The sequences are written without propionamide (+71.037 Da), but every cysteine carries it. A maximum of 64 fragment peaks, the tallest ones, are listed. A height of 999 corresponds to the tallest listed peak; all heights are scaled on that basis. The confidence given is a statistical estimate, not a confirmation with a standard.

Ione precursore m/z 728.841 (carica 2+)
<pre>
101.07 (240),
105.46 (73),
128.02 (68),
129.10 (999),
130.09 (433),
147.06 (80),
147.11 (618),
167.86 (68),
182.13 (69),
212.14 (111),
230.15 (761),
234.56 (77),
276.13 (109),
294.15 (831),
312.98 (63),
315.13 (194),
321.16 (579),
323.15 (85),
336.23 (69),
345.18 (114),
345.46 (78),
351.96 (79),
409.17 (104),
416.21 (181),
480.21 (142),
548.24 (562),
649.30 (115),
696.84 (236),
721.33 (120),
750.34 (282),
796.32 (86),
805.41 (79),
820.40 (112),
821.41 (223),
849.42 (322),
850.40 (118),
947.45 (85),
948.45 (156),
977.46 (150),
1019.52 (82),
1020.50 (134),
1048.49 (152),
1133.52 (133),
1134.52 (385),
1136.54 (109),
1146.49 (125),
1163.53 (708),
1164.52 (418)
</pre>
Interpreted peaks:
129.10	y1-H2O
294.15	y2
230.15	y2-CH4SO
1163.53	b10
147.11	y1
548.24	b4
130.09	y1-NH3
849.42	b7
750.34	b6
101.07	Imm-Q
696.84	parent-CH4SO^2
315.13	internal QAD
416.21	y4-CH4SO
1048.49	b9
977.46	b8
480.21	y4
1146.49	b10-NH3
649.30	b5
345.18	y3-CH4SO
409.17	y3
Peptide: RFEDTTVQADM(+15.99)K
ID confidence: 99%
Mods: oxidation on M11; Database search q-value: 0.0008; From protein: Heat shock 70 kDa protein cognate 4 (A0A8R2A6W2); Protein's organism: Acyrthosiphon pisum; Residues the ladder does not order: R1-D4

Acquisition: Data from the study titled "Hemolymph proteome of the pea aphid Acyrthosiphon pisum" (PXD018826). Material from Acyrthosiphon pisum was analysed. Recorded for this sample: strain: LL01; material: hemolymph; extract: hemolymph supernatant, 2D gel spot, trypsin digest; fraction: 2D gel spot 7. The proteins were cleaved with trypsin. Run on Q Exactive.